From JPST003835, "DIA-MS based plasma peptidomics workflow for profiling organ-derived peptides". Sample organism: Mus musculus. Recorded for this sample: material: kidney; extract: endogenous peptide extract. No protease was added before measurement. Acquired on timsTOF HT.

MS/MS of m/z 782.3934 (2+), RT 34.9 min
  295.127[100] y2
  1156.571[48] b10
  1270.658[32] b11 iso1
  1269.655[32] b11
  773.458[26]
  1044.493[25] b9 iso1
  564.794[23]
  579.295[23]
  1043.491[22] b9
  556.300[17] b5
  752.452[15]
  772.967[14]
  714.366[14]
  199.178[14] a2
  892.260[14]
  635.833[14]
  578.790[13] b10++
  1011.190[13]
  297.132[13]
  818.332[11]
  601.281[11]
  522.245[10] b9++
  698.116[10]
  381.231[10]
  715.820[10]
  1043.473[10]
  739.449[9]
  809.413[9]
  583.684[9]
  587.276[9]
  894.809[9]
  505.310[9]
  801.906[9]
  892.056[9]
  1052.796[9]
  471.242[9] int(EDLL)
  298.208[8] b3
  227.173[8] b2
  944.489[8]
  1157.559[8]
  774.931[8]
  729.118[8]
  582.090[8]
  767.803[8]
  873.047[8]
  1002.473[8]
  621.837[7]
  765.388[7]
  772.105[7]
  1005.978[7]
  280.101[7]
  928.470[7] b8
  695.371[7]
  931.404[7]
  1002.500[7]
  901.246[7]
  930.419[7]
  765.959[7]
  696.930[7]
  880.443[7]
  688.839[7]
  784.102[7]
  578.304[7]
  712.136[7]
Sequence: LLAEEKDEDLLFE
Confidence: secure
Alternative assignments: none found
Monoisotopic mass: 1562.7716 Da; Error: +0.4 ppm; Intensity explained: 41%; Cleavages seen: 7 of 12; Protein match: V-type proton ATPase subunit D (Atp6v1d, P57746); Species: Mus musculus; Residues the ladder does not order: K6-E8, F12-E13